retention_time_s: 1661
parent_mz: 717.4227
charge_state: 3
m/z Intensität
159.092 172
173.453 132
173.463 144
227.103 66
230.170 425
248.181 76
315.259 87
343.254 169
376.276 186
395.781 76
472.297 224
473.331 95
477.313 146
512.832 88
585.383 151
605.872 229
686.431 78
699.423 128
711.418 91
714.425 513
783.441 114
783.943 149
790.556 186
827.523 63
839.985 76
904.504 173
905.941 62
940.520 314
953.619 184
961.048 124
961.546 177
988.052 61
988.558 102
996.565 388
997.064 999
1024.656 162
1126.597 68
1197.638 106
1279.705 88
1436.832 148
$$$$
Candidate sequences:
1) [+229.1629]-LEIEPEWAYGK[+229.1629]K[+229.1629] - 99%
PTMs: a TMT 6/10/11-plex tag on the N-terminus, a TMT 6/10/11-plex tag on K11 and a TMT 6/10/11-plex tag on K12; Precursor error: +3.3 ppm; Cleavages seen: 9 of 11; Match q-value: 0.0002; Protein: Peptidyl-prolyl cis-trans isomerase FKBP3 (FKBP3, Q00688); Protein positions: 190-201; Organism: Homo sapiens; Measured neutral mass: 2149.246 Da; Stretches of unproven order: P5-E6, G10-K11
Ion assignments: y1 at 376.28, y3 at 790.56, y3²⁺ at 395.78, y4 at 953.62, y4²⁺ at 477.31, y5 at 1024.66, y5²⁺ at 512.83, y6²⁺ at 605.87, y8 at 1436.83, y9²⁺ at 783.44, y10²⁺ at 839.99, y11²⁺ at 904.50, b1 at 343.25, b2 at 472.30, b3 at 585.38, b4 at 714.43, b6 at 940.52, b7 at 1126.60, b8 at 1197.64, a1 at 315.26, a4 at 686.43, p-H2O³⁺ at 711.42, EP internal at 227.10, imm. W at 159.09, whole tag at 230.17, y9²⁺+i at 783.94

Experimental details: Taxonomy: Homo sapiens. Conditions of this sample: material: sperm from semen; clinical group: normal. enzyme=trypsin. The fragmentation method was HCD, and the measurements were made on Orbitrap Fusion.